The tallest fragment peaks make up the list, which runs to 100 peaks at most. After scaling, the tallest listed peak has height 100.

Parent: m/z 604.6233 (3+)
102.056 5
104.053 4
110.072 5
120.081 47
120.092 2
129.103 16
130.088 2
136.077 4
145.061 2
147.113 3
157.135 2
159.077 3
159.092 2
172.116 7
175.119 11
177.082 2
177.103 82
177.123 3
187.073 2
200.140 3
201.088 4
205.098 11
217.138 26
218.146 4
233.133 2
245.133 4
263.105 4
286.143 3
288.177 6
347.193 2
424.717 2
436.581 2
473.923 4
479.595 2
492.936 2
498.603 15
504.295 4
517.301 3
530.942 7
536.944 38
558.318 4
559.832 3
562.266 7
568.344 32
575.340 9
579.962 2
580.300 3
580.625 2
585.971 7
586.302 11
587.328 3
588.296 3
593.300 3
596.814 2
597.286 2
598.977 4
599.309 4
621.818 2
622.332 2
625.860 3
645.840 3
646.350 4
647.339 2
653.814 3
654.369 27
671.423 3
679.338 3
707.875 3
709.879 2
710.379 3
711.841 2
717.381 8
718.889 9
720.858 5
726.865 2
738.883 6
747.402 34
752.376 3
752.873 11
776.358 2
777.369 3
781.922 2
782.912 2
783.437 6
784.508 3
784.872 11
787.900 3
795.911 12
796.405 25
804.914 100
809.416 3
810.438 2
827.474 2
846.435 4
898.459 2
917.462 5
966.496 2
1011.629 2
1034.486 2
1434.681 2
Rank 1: MIFDLTEDHIM[Oxidation]M[Oxidation]RK
Certainty: 85%
PTMs: oxidation on M11 and oxidation on M12 | Chemical formula: C77H126N20O24S3 | Monoisotopic mass: 1810.8416 Da | Bonds covered: 4 of 13 | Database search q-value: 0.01 | Precursor neutral mass: 1810.848 Da | Order taken from the database: M1-I2, F3-H9, M11-R13
Marked peaks:
102.06	immonium E
104.05	immonium M
110.07	immonium H
120.08	immonium F
129.10	y1-H2O
130.09	y1-NH3
147.11	y1
217.14	a2
245.13	b2
597.29	y4
710.38	y5
898.46	y7-CH4SO
Another precursor seems to contribute: ADVLKAQGLAEAEAVEAK, charge 3, m/z 605.00; its peaks: b2 187.07, y3 347.19, y5 517.30, y7 717.38, b8 783.44, y9 917.46

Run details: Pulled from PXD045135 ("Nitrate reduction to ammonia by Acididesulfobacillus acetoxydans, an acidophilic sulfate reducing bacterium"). Source organism: Acididesulfobacillus acetoxydans. Recorded for this sample: strain: DSM 29876; material: cells; medium: anoxic basal medium with glycerol and yeast extract; time: mid-exponential phase; treatment: nitrate as electron acceptor (20 mM nitrate). Enzyme: trypsin. How were the spectra acquired? On Orbitrap Exploris 480, using HCD.